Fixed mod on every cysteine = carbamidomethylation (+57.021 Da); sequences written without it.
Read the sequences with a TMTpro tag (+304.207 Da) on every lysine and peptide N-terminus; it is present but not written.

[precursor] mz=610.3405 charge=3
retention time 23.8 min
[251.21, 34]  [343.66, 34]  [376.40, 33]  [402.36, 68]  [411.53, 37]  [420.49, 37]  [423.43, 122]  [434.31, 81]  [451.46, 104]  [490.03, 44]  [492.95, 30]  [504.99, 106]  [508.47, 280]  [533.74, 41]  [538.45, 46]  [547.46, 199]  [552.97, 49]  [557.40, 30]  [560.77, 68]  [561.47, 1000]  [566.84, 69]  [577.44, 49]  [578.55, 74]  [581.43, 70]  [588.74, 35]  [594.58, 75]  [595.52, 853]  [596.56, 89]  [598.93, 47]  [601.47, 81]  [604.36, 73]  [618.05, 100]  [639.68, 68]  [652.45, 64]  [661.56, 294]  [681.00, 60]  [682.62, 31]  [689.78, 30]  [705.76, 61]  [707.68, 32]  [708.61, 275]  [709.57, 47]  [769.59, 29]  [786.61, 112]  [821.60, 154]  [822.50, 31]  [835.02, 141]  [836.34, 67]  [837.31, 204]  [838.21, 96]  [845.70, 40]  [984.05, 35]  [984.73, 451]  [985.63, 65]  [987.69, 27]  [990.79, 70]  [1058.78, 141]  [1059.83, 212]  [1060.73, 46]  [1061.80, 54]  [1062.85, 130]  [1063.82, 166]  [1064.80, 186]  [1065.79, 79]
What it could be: {"DNTSVYHISGK": "99%"}
Mods: only the fixed ones
Elemental formula: C68[13C]14H131N17[15N]4O25
Calculated monoisotopic mass: 1827.9976 Da
Bond coverage: 7 of 10
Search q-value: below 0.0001
Source protein: Structural maintenance of chromosomes protein 4 (SMC4, Q9NTJ3)
Protein's organism: Homo sapiens
Neutral mass: 1828.000 Da
Stretches of unproven order: N2-V5
Peak labels:
- 402.36: b5-H2O++
- 411.53: b5++
- 420.49: b1
- 423.43: y5++
- 451.46: y1
- 492.95: b6++
- 504.99: y6++
- 508.47: y2
- 561.47: b7++
- 595.52: y3
- 596.56: y3 iso1
- 618.05: b8++
- 661.56: b9++
- 705.76: y10++
- 708.61: y4
- 709.57: y4 iso1
- 821.60: b5
- 822.50: b5 iso1
- 845.70: y5
- 984.73: b6
- 985.63: b6 iso1

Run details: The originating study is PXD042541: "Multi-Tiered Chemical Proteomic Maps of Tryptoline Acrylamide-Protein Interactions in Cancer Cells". Sample from Homo sapiens. The study maps protein targets of stereochemically defined, alkyne-tagged tryptoline acrylamide electrophiles (stereoprobes) in human cancer cells. It combines protein-directed and cysteine-directed activity-based protein profiling of compound-treated cells. Each run appears to combine several compound treatments in one multiplexed sample. Experimental condition: strain: Ramos; material: cells. Digestion protease: trypsin. Fragmentation type: CID. Fragments were measured at unit resolution, so match them within 0.5 m/z.